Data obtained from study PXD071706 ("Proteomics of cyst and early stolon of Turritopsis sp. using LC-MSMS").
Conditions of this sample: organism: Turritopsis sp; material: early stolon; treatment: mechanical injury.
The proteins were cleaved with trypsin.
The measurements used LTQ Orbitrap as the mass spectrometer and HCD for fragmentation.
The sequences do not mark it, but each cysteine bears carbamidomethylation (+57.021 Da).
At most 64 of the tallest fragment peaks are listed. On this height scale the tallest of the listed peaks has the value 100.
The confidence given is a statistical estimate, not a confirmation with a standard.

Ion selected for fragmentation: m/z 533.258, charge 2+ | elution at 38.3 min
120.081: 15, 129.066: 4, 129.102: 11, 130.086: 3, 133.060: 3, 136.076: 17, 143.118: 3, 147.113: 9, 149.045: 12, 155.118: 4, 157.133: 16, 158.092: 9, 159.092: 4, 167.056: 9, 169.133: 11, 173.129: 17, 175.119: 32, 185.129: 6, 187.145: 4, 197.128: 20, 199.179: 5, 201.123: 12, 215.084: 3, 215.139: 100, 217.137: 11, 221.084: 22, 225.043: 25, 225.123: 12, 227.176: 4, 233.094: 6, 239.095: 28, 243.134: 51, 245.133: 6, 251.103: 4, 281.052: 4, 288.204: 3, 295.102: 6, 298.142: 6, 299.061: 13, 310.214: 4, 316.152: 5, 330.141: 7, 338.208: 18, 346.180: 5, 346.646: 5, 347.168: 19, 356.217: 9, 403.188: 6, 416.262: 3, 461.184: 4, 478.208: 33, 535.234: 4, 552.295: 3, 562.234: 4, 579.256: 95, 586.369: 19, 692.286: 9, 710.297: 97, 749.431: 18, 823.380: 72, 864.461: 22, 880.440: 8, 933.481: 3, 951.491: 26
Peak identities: 175.119 is y1+ +R, 347.168 is y3+ +GD, 478.208 is y4+ +M, 579.256 is y5+ +T, 710.297 is y6+ +M, 823.380 is y7+ +L, 243.134 is b2+ +EL, 356.217 is b3+ +L, 158.092 is y1-NH3+, 330.141 is y3-NH3+, 461.184 is y4-NH3+, 562.234 is y5-NH3+, 692.286 is y6-H2O+, 346.646 is y6-H2O++, 403.188 is y7-H2O++, 225.123 is b2-H2O+, 338.208 is b3-H2O+, 215.139 is a2+, 199.179 is internal-LL-CO, 215.084 is internal-MT-H2O, 217.137 is internal-LM-CO, 227.176 is internal-LL, 233.094 is internal-MT, 245.133 is internal-LM, 346.180 is internal-LMT
Best match: ELLMTMGDR
ID confidence: high, 99%
Mods: none | Formula: C43H76N12O15S2 | Theoretical neutral mass: 1064.4995 Da | Intensity explained: 61% | Backbone bonds with an ion: 6 of 8 | Neutral mass: 1064.501 Da | Order not shown by the fragments: E1-L2, G7-D8